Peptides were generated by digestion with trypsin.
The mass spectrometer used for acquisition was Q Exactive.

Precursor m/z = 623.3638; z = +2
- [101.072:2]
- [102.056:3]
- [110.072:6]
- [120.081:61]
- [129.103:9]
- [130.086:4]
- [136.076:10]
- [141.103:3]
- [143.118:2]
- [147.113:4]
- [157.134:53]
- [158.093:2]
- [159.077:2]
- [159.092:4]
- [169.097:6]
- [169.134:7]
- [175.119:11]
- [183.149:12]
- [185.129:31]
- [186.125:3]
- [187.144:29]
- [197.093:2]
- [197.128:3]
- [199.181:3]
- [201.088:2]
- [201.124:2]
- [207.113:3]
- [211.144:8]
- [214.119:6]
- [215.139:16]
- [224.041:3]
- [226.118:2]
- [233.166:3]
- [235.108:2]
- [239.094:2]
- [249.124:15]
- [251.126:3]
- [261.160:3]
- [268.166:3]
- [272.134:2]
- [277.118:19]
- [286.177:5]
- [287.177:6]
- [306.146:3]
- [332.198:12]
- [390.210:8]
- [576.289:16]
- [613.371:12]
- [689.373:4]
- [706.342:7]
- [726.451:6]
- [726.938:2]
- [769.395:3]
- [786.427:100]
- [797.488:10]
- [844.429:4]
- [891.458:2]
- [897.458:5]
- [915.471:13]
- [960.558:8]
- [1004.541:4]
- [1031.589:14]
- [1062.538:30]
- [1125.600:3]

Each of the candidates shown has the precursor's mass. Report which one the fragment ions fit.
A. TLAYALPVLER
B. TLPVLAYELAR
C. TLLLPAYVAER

Answer: A

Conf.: 99%
Peak assignments: 187.14 (a2), 215.14 (b2), 1031.59 (y9), 613.37 (y5), 175.12 (y1), 136.08 (Imm-Y), 797.49 (y7), 960.56 (y8), 726.45 (y6), 286.18 (b3), 268.17 (b3-H2O), 102.06 (Imm-E), 306.15 (internal AYA), 197.13 (b2-H2O), 158.09 (y1-NH3)